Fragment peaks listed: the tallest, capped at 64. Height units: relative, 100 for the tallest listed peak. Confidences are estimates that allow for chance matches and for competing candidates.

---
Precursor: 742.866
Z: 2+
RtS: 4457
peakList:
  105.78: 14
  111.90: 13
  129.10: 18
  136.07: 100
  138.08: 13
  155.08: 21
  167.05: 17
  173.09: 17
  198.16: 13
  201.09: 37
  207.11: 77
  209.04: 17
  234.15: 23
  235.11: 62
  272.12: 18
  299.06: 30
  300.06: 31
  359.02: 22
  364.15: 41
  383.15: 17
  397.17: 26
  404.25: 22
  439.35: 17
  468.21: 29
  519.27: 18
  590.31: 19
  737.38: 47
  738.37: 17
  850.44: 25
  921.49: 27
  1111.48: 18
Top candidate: YAEAEAIFADAVSK
Confidence: almost certain, 99%
Competing matches: none close
PTMs: none
Calculated mass: 1483.7195 Da
Matched intensity: 61%
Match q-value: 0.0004
Protein match: Uncharacterized protein (NITMOv2_4807, A0A0K2GJP3)
Organism: Nitrospira moscoviensis
Measured neutral mass: 1483.717 Da
Residues the ladder does not order: Y1-A2, A4-E5, A6-I7, A11-V12, S13-K14
Labelled peaks: 129.10 (y1-H2O), 136.07 (immonium Y), 173.09 (int AE-CO), 201.09 (int AE), 207.11 (a2), 234.15 (y2), 235.11 (b2), 272.12 (int AEA), 364.15 (b3), 404.25 (y4), 519.27 (y5), 590.31 (y6), 737.38 (y7), 921.49 (y9)

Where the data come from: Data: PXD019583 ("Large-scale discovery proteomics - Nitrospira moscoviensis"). The sample derives from Nitrospira moscoviensis. Conditions of this sample: run type: fraction series; strain: M-1; genome: NZ_CP011801.1; material: cells; medium: NOB mineral salts medium with nitrite; setting: membrane bioreactor, steady state; extract: soluble protein fraction, high pH reversed-phase fractionated; fraction: high pH fraction 3. The proteins underwent trypsin digestion. The peptides were measured on Q Exactive.